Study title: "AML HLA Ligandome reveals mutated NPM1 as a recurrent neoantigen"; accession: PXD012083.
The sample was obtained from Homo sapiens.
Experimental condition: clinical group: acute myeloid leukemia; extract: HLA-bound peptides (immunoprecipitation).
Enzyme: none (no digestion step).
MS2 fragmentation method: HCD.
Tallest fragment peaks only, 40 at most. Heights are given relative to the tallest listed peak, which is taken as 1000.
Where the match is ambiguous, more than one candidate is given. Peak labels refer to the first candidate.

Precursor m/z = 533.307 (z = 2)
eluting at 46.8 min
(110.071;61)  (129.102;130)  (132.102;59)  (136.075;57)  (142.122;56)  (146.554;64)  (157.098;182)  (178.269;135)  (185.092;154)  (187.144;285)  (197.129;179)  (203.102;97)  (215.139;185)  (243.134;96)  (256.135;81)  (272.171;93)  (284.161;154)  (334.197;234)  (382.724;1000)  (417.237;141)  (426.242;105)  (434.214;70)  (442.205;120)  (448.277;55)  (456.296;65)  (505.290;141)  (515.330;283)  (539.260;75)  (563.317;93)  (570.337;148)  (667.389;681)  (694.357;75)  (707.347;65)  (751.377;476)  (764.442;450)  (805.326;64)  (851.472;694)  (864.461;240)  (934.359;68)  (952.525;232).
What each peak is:
157.10  int(SP-CO)
185.09  int(SP)
187.14  a2
197.13  b2-H2O
215.14  b2
272.17  y2
284.16  b3-H2O
334.20  y6 2+
382.72  y7 2+
417.24  y8-H2O 2+
426.24  y8 2+
456.30  y4
570.34  y5
667.39  y6
764.44  y7
851.47  y8
952.53  y9
Call: ITSPPNALPR (confidence 99%)
Mods: none | Monoisotopic mass: 1064.5978 Da | Intensity explained: 65% | Bonds covered: 7 of 9 | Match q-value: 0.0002 | Precursor neutral mass: 1064.599 Da